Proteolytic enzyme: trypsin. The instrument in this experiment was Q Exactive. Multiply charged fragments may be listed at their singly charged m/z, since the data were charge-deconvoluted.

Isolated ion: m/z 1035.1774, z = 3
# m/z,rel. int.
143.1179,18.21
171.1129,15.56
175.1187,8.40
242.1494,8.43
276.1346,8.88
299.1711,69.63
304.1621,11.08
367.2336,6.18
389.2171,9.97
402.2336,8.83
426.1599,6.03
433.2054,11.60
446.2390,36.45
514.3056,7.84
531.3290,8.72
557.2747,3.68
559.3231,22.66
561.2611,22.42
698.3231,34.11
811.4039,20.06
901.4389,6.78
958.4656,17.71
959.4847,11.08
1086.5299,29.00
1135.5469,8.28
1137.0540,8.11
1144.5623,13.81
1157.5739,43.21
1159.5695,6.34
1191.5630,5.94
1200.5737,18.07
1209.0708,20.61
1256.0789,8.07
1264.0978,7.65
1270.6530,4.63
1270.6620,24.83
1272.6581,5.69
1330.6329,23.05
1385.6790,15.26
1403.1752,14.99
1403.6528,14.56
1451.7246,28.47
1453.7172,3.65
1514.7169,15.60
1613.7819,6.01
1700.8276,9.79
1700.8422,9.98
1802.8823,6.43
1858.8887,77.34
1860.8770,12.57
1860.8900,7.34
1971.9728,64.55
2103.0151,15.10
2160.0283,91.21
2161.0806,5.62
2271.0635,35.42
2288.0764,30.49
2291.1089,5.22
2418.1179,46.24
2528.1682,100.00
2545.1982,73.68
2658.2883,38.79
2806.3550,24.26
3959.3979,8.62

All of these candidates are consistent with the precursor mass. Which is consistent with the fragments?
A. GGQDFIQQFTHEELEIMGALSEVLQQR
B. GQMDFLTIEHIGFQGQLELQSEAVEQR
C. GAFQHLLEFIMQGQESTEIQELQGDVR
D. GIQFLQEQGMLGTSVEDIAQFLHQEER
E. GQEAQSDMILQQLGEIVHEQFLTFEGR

D. Looking at matched b and y ions, we get 1 for A, 3 for B, 9 for C, 29 for D and 2 for E.

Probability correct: 99%
Fragment annotation:
a2+ 143.12
b2+ 171.11
y1+ 175.12
int. IQ 242.15
int. QF 276.13
b3+ 299.17
y2+ 304.16
int. IQF 389.22
y3+ 433.21
b4+ 446.24
a5+ 531.33
b5+ 559.32
y4+ 561.26
y5+ 698.32
y6+ 811.40
y15++ 901.44
y7+ 958.47
y8+ 1086.53
y20-H2O++ 1135.55
y20++ 1144.56
y9+ 1157.57
y21++ 1209.07
y22-H2O++ 1264.10
y10+ 1270.65
y11+ 1385.68
y24++ 1403.18
y12+ 1514.72
y13+ 1613.78
y14+ 1700.83
y16+ 1858.89
y17+ 1971.97
y18+ 2103.02
y19+ 2160.03
y20-NH3+ 2271.06
y20+ 2288.08
y22-NH3+ 2528.17
y22+ 2545.20
y23+ 2658.29